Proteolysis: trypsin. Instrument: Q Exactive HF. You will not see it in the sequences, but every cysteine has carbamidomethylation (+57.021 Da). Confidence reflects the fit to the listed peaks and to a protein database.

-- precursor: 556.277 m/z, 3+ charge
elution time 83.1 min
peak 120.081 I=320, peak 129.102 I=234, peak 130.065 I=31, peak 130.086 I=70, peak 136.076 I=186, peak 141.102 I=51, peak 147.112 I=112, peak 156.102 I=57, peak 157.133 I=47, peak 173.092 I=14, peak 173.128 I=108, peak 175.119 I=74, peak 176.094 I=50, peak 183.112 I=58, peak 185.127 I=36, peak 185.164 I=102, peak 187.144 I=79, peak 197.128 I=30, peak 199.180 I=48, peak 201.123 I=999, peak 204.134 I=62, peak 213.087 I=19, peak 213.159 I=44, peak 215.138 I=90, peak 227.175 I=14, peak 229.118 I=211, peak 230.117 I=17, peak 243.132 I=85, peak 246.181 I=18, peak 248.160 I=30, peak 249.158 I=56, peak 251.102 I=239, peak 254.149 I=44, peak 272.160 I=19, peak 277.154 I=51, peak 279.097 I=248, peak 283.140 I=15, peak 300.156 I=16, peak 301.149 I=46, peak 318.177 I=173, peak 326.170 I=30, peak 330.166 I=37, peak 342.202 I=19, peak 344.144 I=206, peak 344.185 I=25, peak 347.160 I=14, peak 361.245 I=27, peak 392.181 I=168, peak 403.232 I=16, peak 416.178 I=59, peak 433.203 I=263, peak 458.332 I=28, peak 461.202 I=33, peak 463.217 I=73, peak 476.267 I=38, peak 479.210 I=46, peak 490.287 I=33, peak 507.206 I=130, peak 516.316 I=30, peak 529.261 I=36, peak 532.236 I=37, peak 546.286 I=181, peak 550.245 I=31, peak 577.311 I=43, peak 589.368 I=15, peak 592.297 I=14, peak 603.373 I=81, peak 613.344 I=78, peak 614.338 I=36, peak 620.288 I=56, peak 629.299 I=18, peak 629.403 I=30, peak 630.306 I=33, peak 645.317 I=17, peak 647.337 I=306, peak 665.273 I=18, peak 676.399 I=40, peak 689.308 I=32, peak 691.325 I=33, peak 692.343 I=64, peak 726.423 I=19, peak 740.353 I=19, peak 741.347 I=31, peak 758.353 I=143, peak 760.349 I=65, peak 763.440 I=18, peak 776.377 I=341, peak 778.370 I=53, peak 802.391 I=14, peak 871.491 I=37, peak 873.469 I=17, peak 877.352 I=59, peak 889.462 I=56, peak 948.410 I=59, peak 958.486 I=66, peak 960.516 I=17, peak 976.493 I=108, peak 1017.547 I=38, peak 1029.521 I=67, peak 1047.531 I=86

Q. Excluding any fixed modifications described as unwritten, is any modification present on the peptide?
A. Nope.

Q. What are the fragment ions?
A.
  147.112 y(1)
  204.134 y(2)
  318.177 y(3)
  433.203 y(4)
  546.286 y(5)
  647.337 y(6)
  776.377 y(7)
  889.462 y(8)
  976.493 y(9)
  1047.531 y(10)
  229.118 b(2)
  344.144 b(3)
  507.206 b(4)
  620.288 b(5)
  691.325 b(6)
  129.102 y(1)-H2O
  130.086 y(1)-NH3
  301.149 y(3)-NH3
  416.178 y(4)-NH3
  529.261 y(5)-NH3
  630.306 y(6)-NH3
  958.486 y(9)-H2O
  1029.521 y(10)-H2O
  760.349 b(7)-H2O
  201.123 a(2)
  479.210 a(4)
  592.297 a(5)
  157.133 int LA-CO
  185.127 int LA
  187.144 int TL-CO
  197.128 int TL-H2O
  215.138 int TL
  243.132 int IE
  249.158 int YL-CO
  251.102 int DY-CO
  254.149 int LAS-H2O
  272.160 int LAS
  277.154 int YL
  279.097 int DY
  330.166 int SIE
  392.181 int IDY
  463.217 int DYLA
  136.076 immonium Y

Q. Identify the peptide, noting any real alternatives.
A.
  DIDYLASIETLDNGK 0.99